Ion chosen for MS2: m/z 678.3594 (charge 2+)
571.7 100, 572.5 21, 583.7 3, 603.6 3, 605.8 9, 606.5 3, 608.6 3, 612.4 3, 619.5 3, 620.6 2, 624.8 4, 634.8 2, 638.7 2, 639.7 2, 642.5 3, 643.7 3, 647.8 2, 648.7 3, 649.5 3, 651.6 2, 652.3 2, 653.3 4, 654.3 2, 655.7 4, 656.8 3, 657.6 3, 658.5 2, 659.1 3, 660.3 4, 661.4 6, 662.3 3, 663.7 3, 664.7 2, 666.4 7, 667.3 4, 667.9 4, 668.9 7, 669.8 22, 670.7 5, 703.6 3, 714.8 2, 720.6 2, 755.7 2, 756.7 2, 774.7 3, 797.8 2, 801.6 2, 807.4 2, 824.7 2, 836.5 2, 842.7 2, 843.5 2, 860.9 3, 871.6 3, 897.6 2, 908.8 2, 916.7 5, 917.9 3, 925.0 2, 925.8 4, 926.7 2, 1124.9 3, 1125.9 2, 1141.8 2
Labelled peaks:
- y6, 703.6
- y9, 916.7
- y12, 1141.8
- y12^2, 571.7
- precursor-18^2, 669.8
- y9 isotope, 917.9
First choice: DVPGAGGVMQVIGR
Reliability: probable
Next best: -
Molecular formula: C57H98N18O18S; Mass error: +1.1 ppm; Backbone bonds with an ion: 3 of 13; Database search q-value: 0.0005; Neutral mass: 1354.704 Da; Order not fixed by the main ion series: D1-V2, P3-A5, G6-V8, M9-R14

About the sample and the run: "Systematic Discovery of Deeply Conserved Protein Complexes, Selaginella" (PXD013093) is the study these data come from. The specimen is from Selaginella moellendorffii. The sample: run type: fraction series; material: green tissue; extract: native protein extract, size exclusion chromatography; fraction: SEC fraction 23. Proteins were proteolysed with trypsin. Which instrument? Orbitrap Fusion Lumos. MS2 resolution: low (0.5 m/z tolerance).